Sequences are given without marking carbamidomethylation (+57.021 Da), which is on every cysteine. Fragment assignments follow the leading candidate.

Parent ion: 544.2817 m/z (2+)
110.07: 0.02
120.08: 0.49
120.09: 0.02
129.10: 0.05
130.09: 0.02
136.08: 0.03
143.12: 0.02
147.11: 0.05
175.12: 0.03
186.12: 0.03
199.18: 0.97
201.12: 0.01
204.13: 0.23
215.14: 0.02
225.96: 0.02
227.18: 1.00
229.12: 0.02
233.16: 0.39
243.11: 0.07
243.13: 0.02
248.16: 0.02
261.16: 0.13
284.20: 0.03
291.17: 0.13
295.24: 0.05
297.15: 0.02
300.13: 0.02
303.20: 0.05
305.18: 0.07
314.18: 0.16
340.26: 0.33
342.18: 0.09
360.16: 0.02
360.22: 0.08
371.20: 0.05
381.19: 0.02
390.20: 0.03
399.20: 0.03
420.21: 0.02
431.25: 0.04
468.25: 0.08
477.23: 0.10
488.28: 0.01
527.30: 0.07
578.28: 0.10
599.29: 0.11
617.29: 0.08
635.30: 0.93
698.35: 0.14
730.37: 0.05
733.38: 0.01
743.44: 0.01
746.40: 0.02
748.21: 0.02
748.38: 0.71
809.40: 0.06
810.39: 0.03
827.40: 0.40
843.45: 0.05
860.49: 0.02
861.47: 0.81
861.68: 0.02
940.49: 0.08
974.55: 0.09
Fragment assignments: 147.11 is y1; 248.16 is y2; 305.18 is y3; 468.25 is y4; 599.29 is y5; 698.35 is y6; 827.40 is y7; 940.49 is y8; 261.16 is b2; 390.20 is b3; 129.10 is y1-H2O; 130.09 is y1-NH3; 233.16 is a2; 120.08 is immonium F; 136.08 is immonium Y
Assignment: FLEVMYGTK
Assignment confidence: 0.90
Close rivals: none in contention
Chemical formula: C51H78N10O14S; Theoretical neutral mass: 1086.5420 Da; Matched intensity: 24%; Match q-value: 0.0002; Observed mass: 1086.549 Da; Residues the ladder does not order: none
Likely co-fragmented peptide: LLIIGESGVGK (2+), giving 204.13 is y2; 227.18 is b2; 303.20 is y3; 340.26 is b3; 360.22 is y4; 746.40 is y8

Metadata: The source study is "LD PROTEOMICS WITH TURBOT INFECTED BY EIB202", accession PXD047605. Source organism: Scophthalmus maximus. Experimental condition: material: liver lipid droplets; time: 48 hours post-injection; treatment: PBS injection (control). The proteins were cleaved with trypsin. Instrument: Q Exactive HF; fragmentation: HCD.